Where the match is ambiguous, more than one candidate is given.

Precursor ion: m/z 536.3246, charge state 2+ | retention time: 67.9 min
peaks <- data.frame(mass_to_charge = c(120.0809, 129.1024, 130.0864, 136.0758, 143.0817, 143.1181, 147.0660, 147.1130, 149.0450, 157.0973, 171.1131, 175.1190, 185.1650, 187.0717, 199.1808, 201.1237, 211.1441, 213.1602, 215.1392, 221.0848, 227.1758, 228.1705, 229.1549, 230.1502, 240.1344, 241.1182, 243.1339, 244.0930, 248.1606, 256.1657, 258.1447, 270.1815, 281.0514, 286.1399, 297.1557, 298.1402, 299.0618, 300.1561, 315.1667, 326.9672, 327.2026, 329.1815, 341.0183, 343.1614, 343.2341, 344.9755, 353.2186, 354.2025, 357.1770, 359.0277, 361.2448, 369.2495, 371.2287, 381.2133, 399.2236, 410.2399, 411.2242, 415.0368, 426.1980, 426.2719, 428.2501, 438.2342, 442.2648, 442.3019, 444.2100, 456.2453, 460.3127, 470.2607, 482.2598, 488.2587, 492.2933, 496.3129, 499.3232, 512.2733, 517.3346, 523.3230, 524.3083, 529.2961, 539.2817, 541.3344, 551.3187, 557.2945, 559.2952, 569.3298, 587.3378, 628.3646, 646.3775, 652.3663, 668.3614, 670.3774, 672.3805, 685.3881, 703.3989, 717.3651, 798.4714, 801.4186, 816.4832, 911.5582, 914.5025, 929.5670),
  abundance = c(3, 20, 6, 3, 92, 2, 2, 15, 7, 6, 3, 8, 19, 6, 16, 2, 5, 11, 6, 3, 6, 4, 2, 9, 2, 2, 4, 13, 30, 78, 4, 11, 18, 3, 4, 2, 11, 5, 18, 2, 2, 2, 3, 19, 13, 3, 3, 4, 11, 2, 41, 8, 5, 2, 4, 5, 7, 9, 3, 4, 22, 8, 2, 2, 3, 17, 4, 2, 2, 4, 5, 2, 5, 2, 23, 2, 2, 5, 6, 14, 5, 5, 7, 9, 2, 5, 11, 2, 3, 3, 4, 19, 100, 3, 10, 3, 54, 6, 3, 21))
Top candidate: [Carbamyl]-VLIGEGVLTK
Confidence: fair, 70%
Competing matches: [Carbamyl]-VLLGEGVLTK (speculative, 30%)
The sequence fits with Ile and with Leu.
Precursor neutral mass: 1070.635 Da
What each peak is (best match): y7 703.40; b1 143.08; b2 256.17; y8 816.48; y3 361.24; y2 248.16; y5 517.33; y9 929.57; y1-H2O 129.10; VL-CO internal 185.17; y7-H2O 685.39; GEGV internal 343.16; LI-CO internal 199.18; y1 147.11; GEG internal 244.09; y3-H2O 343.23; y6 646.38; IGEG internal 357.18; GVL internal 270.18; VL internal 213.16; y8-H2O 798.47; y2-H2O 230.15; b3 369.25; y9-H2O 911.56; LI internal 227.18; LT internal 215.14; y1-NH3 130.09; GE internal 187.07; GV internal 157.10; y6-H2O 628.36; GVLT internal 371.23; IGE internal 300.16; y5-H2O 499.32; a2 228.17; b4 426.27; y4 460.31; EGVL internal 399.22; EGV internal 286.14; IG internal 171.11; IG-CO internal 143.12; y4-H2O 442.30

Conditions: This sample is of Homo sapiens origin. Digestion: trypsin. Fragmentation was done with HCD.